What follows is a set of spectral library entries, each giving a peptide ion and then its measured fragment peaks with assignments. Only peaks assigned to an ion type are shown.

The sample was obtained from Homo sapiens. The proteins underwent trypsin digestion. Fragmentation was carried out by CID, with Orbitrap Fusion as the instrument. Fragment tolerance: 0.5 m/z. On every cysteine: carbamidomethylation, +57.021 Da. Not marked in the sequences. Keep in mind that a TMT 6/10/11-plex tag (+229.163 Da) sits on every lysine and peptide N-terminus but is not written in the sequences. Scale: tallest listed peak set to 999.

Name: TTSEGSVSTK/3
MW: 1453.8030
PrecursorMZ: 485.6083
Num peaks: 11
376.28 476 y1+
377.17 83 y1+ isotope
437.39 999 b7-H2O++
446.19 361 b7++
479.67 207 precursor-H2O+++
531.42 525 b9-H2O++
540.45 189 b9++
564.36 689 y3+
565.37 123 y3+ isotope
774.39 142 b6-H2O+
792.43 110 b6+
Confidence in the match: 99%

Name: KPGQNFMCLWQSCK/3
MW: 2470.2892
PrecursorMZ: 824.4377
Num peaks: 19
376.22 204 y1+
492.50 154 b5++
536.33 324 y2+
587.46 342 b1+
623.44 797 y3+
624.30 173 y3+ isotope
711.74 646 b8++
751.42 498 y4+
752.37 139 y4+ isotope
768.15 999 b9++
861.04 457 b10++
869.68 249 b4+
925.10 572 b11++
937.56 706 y5+
938.44 233 y5+ isotope
943.23 363 y13++
968.67 274 b12++
1050.52 184 y6+
1210.64 182 y7+
Confidence in the match: 99%